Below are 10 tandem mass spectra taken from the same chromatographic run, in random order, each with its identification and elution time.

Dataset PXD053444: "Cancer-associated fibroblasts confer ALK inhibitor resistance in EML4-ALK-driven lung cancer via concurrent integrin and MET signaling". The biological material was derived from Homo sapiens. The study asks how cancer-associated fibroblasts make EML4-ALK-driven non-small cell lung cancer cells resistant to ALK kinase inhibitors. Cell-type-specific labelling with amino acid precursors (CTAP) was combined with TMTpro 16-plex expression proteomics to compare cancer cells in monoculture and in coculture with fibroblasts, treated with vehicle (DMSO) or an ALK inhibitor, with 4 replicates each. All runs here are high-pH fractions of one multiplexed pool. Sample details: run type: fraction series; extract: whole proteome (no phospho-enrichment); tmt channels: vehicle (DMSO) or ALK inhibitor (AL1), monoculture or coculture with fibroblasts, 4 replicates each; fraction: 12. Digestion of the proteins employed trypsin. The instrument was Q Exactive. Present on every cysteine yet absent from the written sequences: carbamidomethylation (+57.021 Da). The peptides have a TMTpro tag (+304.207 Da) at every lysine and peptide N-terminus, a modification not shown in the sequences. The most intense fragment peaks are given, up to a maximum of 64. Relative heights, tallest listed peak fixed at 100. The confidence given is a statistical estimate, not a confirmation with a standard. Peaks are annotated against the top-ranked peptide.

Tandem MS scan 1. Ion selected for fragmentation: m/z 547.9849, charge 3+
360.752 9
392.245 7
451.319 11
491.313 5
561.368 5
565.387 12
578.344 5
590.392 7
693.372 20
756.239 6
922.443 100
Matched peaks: [(451.319, "y1 +K"), (360.752, "y3++ +IR"), (392.245, "b1 +S"), (491.313, "b2 +V"), (578.344, "b3 +S"), (693.372, "b4 +D"), (922.443, "b6 +ND"), (590.392, "y2-NH3")]
Candidate peptides:
  SVSDNDIRK, probability 0.99
Retention time: 33.8 min

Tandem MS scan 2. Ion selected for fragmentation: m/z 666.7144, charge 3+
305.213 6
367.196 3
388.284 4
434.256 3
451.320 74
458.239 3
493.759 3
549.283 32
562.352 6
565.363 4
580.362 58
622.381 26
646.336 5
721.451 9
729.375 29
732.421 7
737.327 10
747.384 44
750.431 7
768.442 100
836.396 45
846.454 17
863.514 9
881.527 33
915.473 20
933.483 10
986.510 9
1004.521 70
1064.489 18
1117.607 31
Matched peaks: [(451.320, "y1 +K"), (580.362, "y2 +E"), (768.442, "y4 +TS"), (881.527, "y5 +L"), (434.256, "b1 +E"), (549.283, "b2 +D"), (646.336, "b3 +P"), (747.384, "b4 +T"), (846.454, "b5 +V"), (933.483, "b6 +S"), (1004.521, "b7 +A"), (1117.607, "b8 +L"), (562.352, "y2-H2O"), (750.431, "y4-H2O"), (863.514, "y5-H2O"), (729.375, "b4-H2O"), (915.473, "b6-H2O"), (986.510, "b7-H2O"), (305.213, "intact tag")]
Candidate peptides:
  EDPTVSALLTSEK, probability 0.99
Retention time: 61.8 min

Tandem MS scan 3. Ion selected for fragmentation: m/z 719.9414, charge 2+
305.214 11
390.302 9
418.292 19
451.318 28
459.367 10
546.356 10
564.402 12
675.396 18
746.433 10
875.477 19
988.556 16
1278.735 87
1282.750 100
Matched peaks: [(451.318, "y1 +K"), (564.402, "y2 +I"), (418.292, "b1 +L"), (546.356, "b2 +Q"), (675.396, "b3 +E"), (746.433, "b4 +A"), (875.477, "b5 +E"), (988.556, "b6 +I"), (390.302, "a1"), (305.214, "intact tag")]
Candidate peptides:
  LQEAEIK, probability 0.95
Retention time: 46.6 min

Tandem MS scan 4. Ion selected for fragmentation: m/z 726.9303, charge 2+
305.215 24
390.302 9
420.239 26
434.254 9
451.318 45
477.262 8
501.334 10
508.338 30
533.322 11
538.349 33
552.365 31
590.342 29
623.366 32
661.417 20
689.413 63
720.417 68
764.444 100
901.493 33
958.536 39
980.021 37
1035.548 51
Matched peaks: [(451.318, "y1 +K"), (552.365, "y2 +T"), (764.444, "y4 +PD"), (420.239, "b1 +D"), (533.322, "b2 +L"), (590.342, "b3 +G"), (689.413, "b4 +V"), (901.493, "b6 +PD"), (661.417, "a4"), (305.215, "intact tag")]
Candidate peptides:
  DLGVPDTK, probability 0.99
Retention time: 47.6 min

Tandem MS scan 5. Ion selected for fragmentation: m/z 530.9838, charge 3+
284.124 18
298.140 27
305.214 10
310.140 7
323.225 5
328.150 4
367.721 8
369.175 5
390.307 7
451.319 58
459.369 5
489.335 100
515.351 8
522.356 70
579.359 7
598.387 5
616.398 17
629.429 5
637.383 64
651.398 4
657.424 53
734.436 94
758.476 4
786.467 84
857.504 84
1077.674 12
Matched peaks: [(451.319, "y1 +K"), (522.356, "y2 +A"), (637.383, "y3 +D"), (734.436, "y4 +P"), (367.721, "y4++"), (489.335, "b2 +IA"), (657.424, "b4 +PA"), (786.467, "b5 +E"), (857.504, "b6 +A"), (390.307, "a1"), (629.429, "a4"), (758.476, "a5"), (284.124, "internal APD"), (298.140, "internal PAE"), (369.175, "internal APAE"), (305.214, "intact tag")]
Candidate peptides:
  IAPAEAPDAK, probability 0.99
Retention time: 43.7 min

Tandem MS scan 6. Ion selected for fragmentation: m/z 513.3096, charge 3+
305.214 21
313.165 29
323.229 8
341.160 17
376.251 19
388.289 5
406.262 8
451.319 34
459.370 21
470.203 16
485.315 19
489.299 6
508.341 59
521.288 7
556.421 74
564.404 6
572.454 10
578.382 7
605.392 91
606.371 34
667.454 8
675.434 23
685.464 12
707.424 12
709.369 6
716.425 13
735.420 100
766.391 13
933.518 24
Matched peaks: [(451.319, "y1 +K"), (508.341, "y2 +G"), (605.392, "y3 +P"), (406.262, "b1 +T"), (606.371, "b3 +TV"), (735.420, "b4 +E"), (933.518, "b6 +PT"), (489.299, "b2-H2O"), (578.382, "a3"), (707.424, "a4"), (305.214, "intact tag")]
Candidate peptides:
  TTVEPTPGK, probability 0.99
Retention time: 37.4 min

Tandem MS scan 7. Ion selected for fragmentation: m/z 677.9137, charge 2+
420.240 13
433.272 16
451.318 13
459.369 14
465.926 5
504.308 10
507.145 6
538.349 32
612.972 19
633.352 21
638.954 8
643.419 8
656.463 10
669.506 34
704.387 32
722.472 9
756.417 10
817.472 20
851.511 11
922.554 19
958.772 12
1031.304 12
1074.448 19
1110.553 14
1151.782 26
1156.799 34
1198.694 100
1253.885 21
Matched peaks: [(451.318, "y1 +K"), (538.349, "y2 +S"), (722.472, "y4 +AI"), (851.511, "y5 +E"), (922.554, "y6 +A"), (433.272, "b1 +Q"), (504.308, "b2 +A"), (633.352, "b3 +E"), (704.387, "b4 +A"), (817.472, "b5 +I")]
Candidate peptides:
  QAEAISK, probability 0.99
Retention time: 36.1 min

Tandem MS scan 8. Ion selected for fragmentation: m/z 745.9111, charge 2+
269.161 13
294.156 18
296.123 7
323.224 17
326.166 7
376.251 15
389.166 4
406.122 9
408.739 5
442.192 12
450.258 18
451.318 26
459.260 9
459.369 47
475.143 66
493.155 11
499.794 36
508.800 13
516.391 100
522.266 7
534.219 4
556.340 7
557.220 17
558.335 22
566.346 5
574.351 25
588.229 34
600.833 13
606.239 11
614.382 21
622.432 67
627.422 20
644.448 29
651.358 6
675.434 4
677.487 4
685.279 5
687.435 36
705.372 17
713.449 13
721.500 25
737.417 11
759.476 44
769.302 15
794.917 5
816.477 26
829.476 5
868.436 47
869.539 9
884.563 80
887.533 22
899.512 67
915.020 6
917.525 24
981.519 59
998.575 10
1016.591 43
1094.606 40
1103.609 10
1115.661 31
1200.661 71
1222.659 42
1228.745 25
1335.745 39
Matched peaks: [(269.161, "y2 +LH"), (705.372, "b4"), (868.436, "b5 +Y"), (981.519, "b6 +L"), (1094.606, "b7 +L"), (1222.659, "b8 +Q"), (1335.745, "b9 +L")]
Candidate peptides:
  DVDAYLLQLH, probability 0.99
Retention time: 67.2 min

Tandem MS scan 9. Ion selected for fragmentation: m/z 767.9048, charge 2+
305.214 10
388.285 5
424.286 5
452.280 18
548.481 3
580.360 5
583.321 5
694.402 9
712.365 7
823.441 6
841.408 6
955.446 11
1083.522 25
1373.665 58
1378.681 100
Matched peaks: [(580.360, "y2 +EK"), (694.402, "y3 +N"), (823.441, "y4 +E"), (1083.522, "y6 +ME"), (452.280, "b1 +F"), (583.321, "b2 +M"), (712.365, "b3 +E"), (841.408, "b4 +E"), (955.446, "b5 +N"), (424.286, "a1"), (305.214, "intact tag")]
Candidate peptides:
  FMEENEK, probability 0.99
Retention time: 46.0 min

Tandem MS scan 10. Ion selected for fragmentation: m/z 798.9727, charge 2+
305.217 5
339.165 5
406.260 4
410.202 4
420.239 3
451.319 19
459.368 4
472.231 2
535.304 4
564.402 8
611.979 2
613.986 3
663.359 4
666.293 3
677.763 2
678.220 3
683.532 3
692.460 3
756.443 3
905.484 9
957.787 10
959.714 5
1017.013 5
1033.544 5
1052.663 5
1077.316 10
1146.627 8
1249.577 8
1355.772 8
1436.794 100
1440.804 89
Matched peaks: [(451.319, "y1 +K"), (564.402, "y2 +L"), (692.460, "y3 +Q"), (406.260, "b1 +T"), (535.304, "b2 +E"), (663.359, "b3 +Q"), (905.484, "b5 +LE"), (1033.544, "b6 +Q"), (1146.627, "b7 +L")]
Candidate peptides:
  TEQLEQLK, probability 0.99
Retention time: 49.2 min